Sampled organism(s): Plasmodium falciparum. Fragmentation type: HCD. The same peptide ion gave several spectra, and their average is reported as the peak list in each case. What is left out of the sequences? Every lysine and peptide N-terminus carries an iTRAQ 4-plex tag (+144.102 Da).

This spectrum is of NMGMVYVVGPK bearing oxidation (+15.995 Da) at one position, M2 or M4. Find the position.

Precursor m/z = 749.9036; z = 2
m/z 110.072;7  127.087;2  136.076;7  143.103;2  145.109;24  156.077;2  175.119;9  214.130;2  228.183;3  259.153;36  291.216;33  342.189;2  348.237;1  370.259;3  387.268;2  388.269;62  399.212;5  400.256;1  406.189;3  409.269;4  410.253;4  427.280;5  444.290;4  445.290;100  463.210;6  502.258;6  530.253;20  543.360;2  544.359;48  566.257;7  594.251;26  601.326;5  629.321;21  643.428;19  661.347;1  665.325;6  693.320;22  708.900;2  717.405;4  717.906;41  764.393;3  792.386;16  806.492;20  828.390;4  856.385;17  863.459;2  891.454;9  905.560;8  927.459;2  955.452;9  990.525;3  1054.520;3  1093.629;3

What is seen for b2+ at 406.189, b3+ at 463.210 and y9+ at 1093.629 fits M2 and does not fit M4. The site is M2, that is, NM[+15.9949]GMVYVVGPK.

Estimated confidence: 99%
Assigned peaks:
| m/z | ion |
|---|---|
| 291.216 | y1+ +K |
| 388.269 | y2+ +P |
| 445.290 | y3+ +G |
| 544.359 | y4+ +V |
| 643.428 | y5+ +V |
| 806.492 | y6+ +Y |
| 905.560 | y7+ +V |
| 1093.629 | y9+ +GM |
| 259.153 | b1+ +N |
| 406.189 | b2+ +M[+15.9949] |
| 463.210 | b3+ +G |
| 594.251 | b4+ +M |
| 693.320 | b5+ +V |
| 856.385 | b6+ +Y |
| 955.452 | b7+ +V |
| 1054.520 | b8+ +V |
| 370.259 | y2-H2O+ |
| 427.280 | y3-H2O+ |
| 342.189 | b2-CH4SO+ |
| 399.212 | b3-CH4SO+ |
| 530.253 | b4-CH4SO+ |
| 629.321 | b5-CH4SO+ |
| 792.386 | b6-CH4SO+ |
| 891.454 | b7-CH4SO+ |
| 990.525 | b8-CH4SO+ |
| 566.257 | a4+ |
| 665.325 | a5+ |
| 828.390 | a6+ |
| 927.459 | a7+ |
| 717.906 | p-CH4SO++ |
| 136.076 | imm(Y) |
| 145.109 | whole tag |